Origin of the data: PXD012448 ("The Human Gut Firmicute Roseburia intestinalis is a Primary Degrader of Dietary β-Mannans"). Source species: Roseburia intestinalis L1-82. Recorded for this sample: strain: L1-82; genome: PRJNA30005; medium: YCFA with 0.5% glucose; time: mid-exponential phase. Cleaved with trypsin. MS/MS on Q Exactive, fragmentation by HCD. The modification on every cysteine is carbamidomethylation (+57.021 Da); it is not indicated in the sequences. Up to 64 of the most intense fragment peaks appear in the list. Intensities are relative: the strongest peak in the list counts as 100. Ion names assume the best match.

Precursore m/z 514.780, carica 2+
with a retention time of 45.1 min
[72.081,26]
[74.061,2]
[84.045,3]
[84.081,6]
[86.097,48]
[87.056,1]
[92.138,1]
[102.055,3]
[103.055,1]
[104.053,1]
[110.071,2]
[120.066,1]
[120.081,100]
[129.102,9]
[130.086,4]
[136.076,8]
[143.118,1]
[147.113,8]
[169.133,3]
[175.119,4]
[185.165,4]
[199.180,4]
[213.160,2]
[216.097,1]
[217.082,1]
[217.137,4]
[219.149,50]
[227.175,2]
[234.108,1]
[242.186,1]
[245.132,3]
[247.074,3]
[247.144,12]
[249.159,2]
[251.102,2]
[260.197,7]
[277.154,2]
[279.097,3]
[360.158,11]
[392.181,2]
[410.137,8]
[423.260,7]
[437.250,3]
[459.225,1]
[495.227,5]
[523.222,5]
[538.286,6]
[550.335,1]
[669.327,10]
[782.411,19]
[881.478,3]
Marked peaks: 147.11 [y1 +K] | 260.20 [y2 +L] | 423.26 [y3 +Y] | 538.29 [y4 +D] | 669.33 [y5 +M] | 782.41 [y6 +I] | 881.48 [y7 +V] | 247.14 [b2 +FV] | 129.10 [y1-H2O] | 130.09 [y1-NH3] | 242.19 [y2-H2O] | 219.15 [a2] | 185.17 [int. VI-CO] | 213.16 [int. VI] | 217.14 [int. IM-CO] | 245.13 [int. IM] | 247.07 [int. MD] | 249.16 [int. YL-CO] | 251.10 [int. DY-CO] | 277.15 [int. YL] | 279.10 [int. DY] | 360.16 [int. IMD] | 392.18 [int. DYL] | 410.14 [int. MDY] | 459.23 [int. VIMD] | 523.22 [int. IMDY] | 72.08 [Imm-V] | 84.08 [Imm-K-NH3] | 86.10 [Imm-L/I] | 104.05 [Imm-M] | 120.08 [Imm-F] | 136.08 [Imm-Y]
Best candidate: FVIMDYLK [99%]
Modified residues: none
Calculated monoisotopic mass: 1027.5412 Da
Explained intensity: 90%
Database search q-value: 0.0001
Species: Roseburia intestinalis
Order taken from the database: none